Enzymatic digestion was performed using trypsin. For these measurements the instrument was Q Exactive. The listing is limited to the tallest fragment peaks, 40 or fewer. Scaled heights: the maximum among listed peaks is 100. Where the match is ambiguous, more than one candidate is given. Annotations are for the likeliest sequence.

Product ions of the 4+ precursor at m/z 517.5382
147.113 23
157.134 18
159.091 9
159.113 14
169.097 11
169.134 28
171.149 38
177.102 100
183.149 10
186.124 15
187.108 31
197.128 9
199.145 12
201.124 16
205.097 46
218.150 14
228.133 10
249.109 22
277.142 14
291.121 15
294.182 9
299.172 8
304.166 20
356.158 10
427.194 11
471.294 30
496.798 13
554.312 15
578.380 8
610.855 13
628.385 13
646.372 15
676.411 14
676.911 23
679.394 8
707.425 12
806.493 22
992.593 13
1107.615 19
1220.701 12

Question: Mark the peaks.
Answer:
* 147.113 = y1
* 159.113 = int VS-28
* 169.097 = int VS-18
* 171.149 = int VV-28
* 177.102 = a2
* 187.108 = int VS
* 199.145 = int VV
* 205.097 = b2
* 294.182 = y2
* 304.166 = b3
* 496.798 = y8(2+)
* 554.312 = y9(2+)
* 578.380 = y4
* 610.855 = y10(2+)
* 646.372 = y11(2+)
* 707.425 = y5
* 806.493 = y6
* 992.593 = y8
* 1107.615 = y9
* 1220.701 = y10

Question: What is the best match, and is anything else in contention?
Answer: GFVVSGGTAALDSVVERKFK
ID confidence: 0.99

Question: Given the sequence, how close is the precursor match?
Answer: The mass error is +3.7 ppm, as the calculated m/z is 517.5363.

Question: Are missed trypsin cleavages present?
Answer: Count: 2. Location: after R17 and K18.